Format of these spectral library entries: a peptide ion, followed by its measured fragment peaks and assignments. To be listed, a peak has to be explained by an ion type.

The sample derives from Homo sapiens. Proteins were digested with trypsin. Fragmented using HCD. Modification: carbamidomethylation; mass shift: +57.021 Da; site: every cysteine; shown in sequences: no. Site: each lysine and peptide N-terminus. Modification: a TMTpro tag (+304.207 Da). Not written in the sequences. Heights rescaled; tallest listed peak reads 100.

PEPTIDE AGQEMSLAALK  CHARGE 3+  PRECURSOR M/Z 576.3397
115.086	3	int. AA-CO
143.081	2	int. AA
157.133	6	int. LA-CO
173.128	7	int. SL-CO
183.112	1	int. SL-H2O
185.128	6	int. LA
186.087	2	int. GQ
201.069	14	int. MS-H2O
201.123	8	int. SL
219.080	3	int. MS
256.165	2	int. LAA
272.160	3	int. SLA
282.707	2	y2 2+
305.215	9	whole tag
376.253	15	b1
433.274	11	b2
451.321	82	y1
533.338	4	a3
561.333	47	b3
564.404	49	y2
635.441	37	y3
662.379	7	a4
673.349	7	b4-NH3
690.374	100	b4
706.479	26	y4
793.419	4	a5
819.562	3	y5
821.414	20	b5
880.451	3	a6
890.436	65	b6-H2O
906.593	3	y6
908.446	37	b6
1003.520	2	b7-H2O
1021.530	3	b7
1092.566	3	b8
Confidence: 0.99